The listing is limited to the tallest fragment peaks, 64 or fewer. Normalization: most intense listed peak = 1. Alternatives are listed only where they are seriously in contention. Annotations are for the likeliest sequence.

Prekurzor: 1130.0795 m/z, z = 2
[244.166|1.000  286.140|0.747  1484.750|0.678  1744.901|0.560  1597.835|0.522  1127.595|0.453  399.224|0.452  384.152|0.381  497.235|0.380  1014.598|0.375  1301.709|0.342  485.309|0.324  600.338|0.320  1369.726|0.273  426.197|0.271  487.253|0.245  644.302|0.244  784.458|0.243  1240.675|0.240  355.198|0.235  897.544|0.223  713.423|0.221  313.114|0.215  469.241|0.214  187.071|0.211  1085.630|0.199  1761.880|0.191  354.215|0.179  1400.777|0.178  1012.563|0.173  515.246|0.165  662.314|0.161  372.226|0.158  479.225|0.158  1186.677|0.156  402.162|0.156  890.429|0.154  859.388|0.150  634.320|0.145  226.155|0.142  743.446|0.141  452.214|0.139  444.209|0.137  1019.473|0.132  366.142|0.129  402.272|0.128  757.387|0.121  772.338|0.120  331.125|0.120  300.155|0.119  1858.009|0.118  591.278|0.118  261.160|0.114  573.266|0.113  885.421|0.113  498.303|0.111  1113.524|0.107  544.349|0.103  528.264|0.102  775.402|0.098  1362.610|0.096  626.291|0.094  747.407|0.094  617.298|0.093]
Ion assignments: [(187.07, "b2"), (286.14, "b3"), (399.22, "b4"), (402.27, "y4"), (544.35, "y6"), (743.45, "y8"), (859.39, "b8"), (1014.60, "y11"), (1085.63, "y12"), (1186.68, "y13"), (1301.71, "y14"), (1400.78, "y15"), (1761.88, "y18")]
Assignment: DAVLVDDMVDTAGTLAQAAAALK (confidence 0.99)
Elemental formula: C96H163N25O35S
Calculated monoisotopic mass: 2258.1464 Da
Error: -0.9 ppm
Intensity explained: 23%
Bonds covered: 12 of 22
Protein: Ribose-phosphate pyrophosphokinase (prs, Q1D294)
Species: Myxococcus xanthus
Measured neutral mass: 2258.144 Da
Order not fixed by the main ion series: D1-A2, D6-M8, G13-L15, A16-Q17, A20-K23
Further peaks fit a co-eluting peptide: ANGGTLFLDEIDDLALDLQPK (2+), giving y2 244.17, y3 372.23, y4 485.31, y5 600.34, y6 713.42, y7 784.46, y8 897.54, y9 1012.56, y10 1127.60, y11 1240.68, y12 1369.73, y13 1484.75, y14 1597.84, y15 1744.90

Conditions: Sampled organism(s): Myxococcus xanthus DK 1622. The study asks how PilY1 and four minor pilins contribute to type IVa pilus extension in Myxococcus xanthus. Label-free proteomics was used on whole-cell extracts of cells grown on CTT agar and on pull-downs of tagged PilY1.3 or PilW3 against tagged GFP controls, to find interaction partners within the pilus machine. The sample: strain: DK1622 derivative. Digested with trypsin. Spectra from Q Exactive.